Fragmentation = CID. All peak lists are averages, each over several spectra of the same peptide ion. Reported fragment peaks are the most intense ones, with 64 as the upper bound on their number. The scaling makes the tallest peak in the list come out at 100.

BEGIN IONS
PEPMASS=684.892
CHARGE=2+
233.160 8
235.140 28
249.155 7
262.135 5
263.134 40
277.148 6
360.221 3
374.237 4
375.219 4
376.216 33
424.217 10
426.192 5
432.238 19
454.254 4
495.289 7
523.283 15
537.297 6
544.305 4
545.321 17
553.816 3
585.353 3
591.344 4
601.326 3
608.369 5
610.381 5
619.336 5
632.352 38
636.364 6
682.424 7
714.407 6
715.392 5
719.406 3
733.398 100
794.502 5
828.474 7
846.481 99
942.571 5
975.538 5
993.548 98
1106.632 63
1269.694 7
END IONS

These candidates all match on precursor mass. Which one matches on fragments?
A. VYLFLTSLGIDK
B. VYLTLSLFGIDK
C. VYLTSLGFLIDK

Option A.

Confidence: 99%
Peak annotations: [(262.14, "y2"), (375.22, "y3"), (432.24, "y4"), (545.32, "y5"), (632.35, "y6"), (733.40, "y7"), (846.48, "y8"), (993.55, "y9"), (1106.63, "y10"), (553.82, "y10++"), (1269.69, "y11"), (263.13, "b2"), (376.22, "b3"), (523.28, "b4"), (636.36, "b5"), (715.39, "y7-H2O"), (828.47, "y8-H2O"), (975.54, "y9-H2O"), (719.41, "b6-H2O"), (235.14, "a2"), (495.29, "a4"), (608.37, "a5"), (249.16, "internal-YL-CO"), (277.15, "internal-YL"), (374.24, "internal-LFL"), (424.22, "internal-YLF"), (537.30, "internal-YLFL")]